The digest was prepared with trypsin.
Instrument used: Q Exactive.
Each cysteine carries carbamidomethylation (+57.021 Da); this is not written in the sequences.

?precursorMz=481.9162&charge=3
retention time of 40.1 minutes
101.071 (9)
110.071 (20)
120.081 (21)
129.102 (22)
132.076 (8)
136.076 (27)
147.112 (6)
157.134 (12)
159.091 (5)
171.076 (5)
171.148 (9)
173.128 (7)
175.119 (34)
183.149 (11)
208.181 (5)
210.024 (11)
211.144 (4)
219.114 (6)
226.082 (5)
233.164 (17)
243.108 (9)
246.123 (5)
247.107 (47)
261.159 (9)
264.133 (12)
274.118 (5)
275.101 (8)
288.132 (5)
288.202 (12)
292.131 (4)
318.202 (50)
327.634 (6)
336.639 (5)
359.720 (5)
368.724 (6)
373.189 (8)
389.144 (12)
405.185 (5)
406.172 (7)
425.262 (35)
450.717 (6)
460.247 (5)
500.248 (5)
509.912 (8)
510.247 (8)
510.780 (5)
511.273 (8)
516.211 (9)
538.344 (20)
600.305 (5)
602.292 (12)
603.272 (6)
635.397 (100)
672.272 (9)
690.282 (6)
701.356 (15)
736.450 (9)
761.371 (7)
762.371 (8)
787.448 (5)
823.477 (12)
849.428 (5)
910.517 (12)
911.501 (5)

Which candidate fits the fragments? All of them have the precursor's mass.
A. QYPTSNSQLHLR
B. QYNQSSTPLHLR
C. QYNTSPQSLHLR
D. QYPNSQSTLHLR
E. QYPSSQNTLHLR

Answer: B, QYNQSSTPLHLR. Compare the matched b and y ions: 5 for A, 12 for B, 6 for C, 5 for D and 5 for E.

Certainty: secure
Fragment annotation: 635.397 y5, 318.202 y5(2+), 425.262 y3, 175.119 y1, 136.076 Y immonium, 538.344 y4, 110.071 H immonium, 910.517 y8, 823.477 y7, 264.133 a2, 288.202 y2, 389.144 b3-NH3, 183.149 int(PL-CO), 101.071 a1, 736.450 y6, 261.159 y4-NH3(2+), 243.108 int(NQ), 275.101 b2-NH3, 511.273 y9-NH3(2+), 406.172 b3, 368.724 y6(2+), 690.282 b6-H2O, 274.118 b2-H2O, 510.780 y9-H2O(2+), 359.720 y6-H2O(2+), 292.131 b2, 211.144 int(PL)